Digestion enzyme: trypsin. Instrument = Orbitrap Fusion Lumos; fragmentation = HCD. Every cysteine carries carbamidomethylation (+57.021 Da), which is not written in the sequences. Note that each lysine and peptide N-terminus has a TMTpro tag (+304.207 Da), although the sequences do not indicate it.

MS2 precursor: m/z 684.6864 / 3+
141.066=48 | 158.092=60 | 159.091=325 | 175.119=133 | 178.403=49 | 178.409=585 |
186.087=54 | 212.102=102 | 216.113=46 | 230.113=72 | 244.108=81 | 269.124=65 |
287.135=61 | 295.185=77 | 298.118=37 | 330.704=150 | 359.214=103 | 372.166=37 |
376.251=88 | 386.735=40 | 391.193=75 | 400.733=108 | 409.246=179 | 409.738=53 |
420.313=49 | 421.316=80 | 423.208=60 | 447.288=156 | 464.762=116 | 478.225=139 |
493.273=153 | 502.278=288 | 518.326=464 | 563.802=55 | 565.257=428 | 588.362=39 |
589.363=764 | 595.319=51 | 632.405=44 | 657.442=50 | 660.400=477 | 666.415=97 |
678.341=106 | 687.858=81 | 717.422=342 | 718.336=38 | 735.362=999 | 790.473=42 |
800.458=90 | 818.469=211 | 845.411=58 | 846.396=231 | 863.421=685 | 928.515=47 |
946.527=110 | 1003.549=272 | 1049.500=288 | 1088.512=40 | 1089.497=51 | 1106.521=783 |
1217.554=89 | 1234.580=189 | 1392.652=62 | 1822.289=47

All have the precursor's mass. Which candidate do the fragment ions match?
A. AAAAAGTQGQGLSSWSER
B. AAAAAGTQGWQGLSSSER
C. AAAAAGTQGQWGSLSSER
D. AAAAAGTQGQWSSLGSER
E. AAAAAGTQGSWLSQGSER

B

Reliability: almost certain
Ion assignments: y1-NH3 158.09, immonium W 159.09, y1 175.12, int QG 186.09, int TQ-H2O 212.10, int GW-CO 216.11, int TQ 230.11, int GW 244.11, y2-NH3 287.14, int QGW 372.17, b1 376.25, y3 391.19, y8-H2O++ 423.21, b2 447.29, y4 478.23, b3 518.33, y5 565.26, b4 589.36, a5 632.41, b5 660.40, y6 678.34, b6 717.42, y7-NH3 718.34, y7 735.36, a7 790.47, b7-H2O 800.46, b7 818.47, y8-H2O 845.41, y8-NH3 846.40, y8 863.42, b8-H2O 928.52, b8 946.53, b9 1003.55, y9 1049.50, y10-H2O 1088.51, y10-NH3 1089.50, y10 1106.52, y11-NH3 1217.55, y11 1234.58, y13 1392.65